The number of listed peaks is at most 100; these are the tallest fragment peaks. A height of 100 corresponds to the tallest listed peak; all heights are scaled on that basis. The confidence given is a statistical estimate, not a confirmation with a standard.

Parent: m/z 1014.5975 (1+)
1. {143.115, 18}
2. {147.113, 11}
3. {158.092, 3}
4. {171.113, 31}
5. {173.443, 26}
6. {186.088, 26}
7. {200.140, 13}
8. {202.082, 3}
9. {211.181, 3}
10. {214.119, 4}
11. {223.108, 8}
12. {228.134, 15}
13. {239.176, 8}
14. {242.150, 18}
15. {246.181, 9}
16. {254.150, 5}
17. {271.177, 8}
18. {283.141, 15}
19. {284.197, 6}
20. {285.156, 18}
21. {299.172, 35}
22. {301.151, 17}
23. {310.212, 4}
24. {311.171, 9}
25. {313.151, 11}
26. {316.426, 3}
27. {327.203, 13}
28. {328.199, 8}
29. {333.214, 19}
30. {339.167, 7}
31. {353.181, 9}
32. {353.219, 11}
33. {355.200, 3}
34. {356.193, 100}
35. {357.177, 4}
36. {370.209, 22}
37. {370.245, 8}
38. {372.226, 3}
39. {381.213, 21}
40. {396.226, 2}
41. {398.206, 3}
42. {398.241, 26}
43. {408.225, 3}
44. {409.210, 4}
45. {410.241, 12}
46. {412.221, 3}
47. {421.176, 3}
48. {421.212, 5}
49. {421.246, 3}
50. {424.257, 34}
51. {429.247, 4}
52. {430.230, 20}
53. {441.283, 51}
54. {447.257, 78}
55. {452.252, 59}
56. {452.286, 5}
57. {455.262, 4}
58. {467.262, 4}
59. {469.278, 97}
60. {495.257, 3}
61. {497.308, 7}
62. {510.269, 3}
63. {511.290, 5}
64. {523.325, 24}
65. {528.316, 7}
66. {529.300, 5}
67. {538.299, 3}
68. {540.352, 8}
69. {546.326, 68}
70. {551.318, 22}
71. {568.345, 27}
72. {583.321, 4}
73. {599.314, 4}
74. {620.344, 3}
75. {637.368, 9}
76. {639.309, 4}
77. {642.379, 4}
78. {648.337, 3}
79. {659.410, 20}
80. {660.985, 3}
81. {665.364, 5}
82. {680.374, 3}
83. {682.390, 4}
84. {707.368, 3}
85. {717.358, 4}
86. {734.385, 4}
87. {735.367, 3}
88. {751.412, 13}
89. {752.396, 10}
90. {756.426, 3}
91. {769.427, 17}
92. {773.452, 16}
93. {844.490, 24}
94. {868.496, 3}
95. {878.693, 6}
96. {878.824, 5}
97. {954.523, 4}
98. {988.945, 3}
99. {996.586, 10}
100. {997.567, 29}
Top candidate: AVANIVNSVK, probability 99%
Molecular formula: C44H79N13O14; Calculated mass: 1013.5869 Da; Cleavages seen: 8 of 9; Protein's organism: Homo sapiens; Neutral mass: 1013.590 Da; Residues whose order the peaks leave open: A1-V2
Marked peaks: y1 (147.113) | y2 (246.181) | y3 (333.214) | y4 (447.257) | y5 (546.326) | y6 (659.410) | y7 (773.452) | y8 (844.490) | b2 (171.113) | b3 (242.150) | b4 (356.193) | b5 (469.278) | b6 (568.345) | b7 (682.390) | b8 (769.427) | b9 (868.496) | y4-H2O (429.247) | y5-H2O (528.316) | y5-NH3 (529.300) | y6-NH3 (642.379) | y7-NH3 (756.426) | b5-NH3 (452.252) | b6-NH3 (551.318) | b7-NH3 (665.364) | b8-H2O (751.412) | b8-NH3 (752.396) | a4 (328.199) | a5 (441.283) | a6 (540.352) | p-H2O (996.586) | p-NH3 (997.567) | internal AN-CO (158.092) | internal AN (186.088) | internal NI-CO (200.140) | internal NS (202.082) | internal VN (214.119) | internal NI (228.134) | internal VNS-H2O (283.141) | internal VAN (285.156) | internal ANI (299.172) | internal VNS (301.151) | internal NIV (327.203) | internal VANI (398.241)

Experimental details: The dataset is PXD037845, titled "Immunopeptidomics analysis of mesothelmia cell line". Biological source: Homo sapiens. Sample preparation did not include digestion with a protease. Run on Orbitrap Fusion.